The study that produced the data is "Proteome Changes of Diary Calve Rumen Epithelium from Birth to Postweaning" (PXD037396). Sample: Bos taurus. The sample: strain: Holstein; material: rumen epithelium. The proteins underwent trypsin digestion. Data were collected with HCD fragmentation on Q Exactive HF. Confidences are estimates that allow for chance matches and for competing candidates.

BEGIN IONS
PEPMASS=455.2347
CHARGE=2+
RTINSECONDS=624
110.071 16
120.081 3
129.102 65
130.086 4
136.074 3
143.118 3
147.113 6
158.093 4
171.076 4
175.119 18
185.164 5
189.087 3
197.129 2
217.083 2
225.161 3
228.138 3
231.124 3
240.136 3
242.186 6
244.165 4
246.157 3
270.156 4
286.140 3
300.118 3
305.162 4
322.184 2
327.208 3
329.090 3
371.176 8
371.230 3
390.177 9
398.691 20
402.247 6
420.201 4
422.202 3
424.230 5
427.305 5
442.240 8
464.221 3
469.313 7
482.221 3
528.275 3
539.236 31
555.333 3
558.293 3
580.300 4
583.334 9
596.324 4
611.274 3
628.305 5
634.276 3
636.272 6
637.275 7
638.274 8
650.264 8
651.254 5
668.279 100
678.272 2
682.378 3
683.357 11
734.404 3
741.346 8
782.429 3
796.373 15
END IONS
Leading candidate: LKEGC[Carbamidomethyl]FR
Assignment confidence: secure
Other possibilities: none
Modified residues: carbamidomethylation on C5; Chemical formula: C39H64N12O11S; Calculated monoisotopic mass: 908.4538 Da; Precursor mass error: +1.1 ppm; Bond coverage: 6 of 6; Neutral mass: 908.455 Da
Fragment ions: 175.119 y1, 322.184 y2, 482.221 y3, 539.236 y4, 668.279 y5, 796.373 y6, 398.691 y6++, 242.186 b2, 371.230 b3, 158.093 y1-NH3, 305.162 y2-NH3, 650.264 y5-H2O, 651.254 y5-NH3, 390.177 y6-NH3++, 225.161 b2-NH3, 120.081 imm F